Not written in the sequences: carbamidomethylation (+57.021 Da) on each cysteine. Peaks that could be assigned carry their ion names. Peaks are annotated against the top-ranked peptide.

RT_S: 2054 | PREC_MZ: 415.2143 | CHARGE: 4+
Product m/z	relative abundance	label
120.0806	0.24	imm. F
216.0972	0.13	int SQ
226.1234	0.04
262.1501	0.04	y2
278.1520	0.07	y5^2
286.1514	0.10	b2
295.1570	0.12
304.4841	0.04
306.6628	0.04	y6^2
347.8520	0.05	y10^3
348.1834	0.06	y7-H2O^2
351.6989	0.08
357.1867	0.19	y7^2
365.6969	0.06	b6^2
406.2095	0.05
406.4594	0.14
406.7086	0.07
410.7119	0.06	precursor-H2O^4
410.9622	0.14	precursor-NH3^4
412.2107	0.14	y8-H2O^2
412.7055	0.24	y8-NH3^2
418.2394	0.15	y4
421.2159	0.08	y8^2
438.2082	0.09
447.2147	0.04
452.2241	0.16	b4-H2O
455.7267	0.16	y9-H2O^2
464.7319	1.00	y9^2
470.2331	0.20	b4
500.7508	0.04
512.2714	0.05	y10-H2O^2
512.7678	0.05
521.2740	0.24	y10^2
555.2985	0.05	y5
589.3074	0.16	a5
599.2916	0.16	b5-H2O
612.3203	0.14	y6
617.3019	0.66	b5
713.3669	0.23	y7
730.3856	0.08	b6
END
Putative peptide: ERPSFLSQTGHGVSR
Probability correct: 0.99
Competing matches: -
Modifications: none
Formula: C70H112N24O23
Calculated mass: 1656.8332 Da
Precursor mass error: -3.1 ppm
Backbone bonds with an ion: 10 of 14
Protein match: F-BAR domain only protein 1 (FCHO1, O14526)
Location: 599-613
Species: Homo sapiens
Precursor neutral mass: 1656.828 Da
Residues whose order the peaks leave open: E1-R2, P3-S4, G12-V13, S14-R15

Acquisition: Species: Homo sapiens. The method of fragmentation was HCD.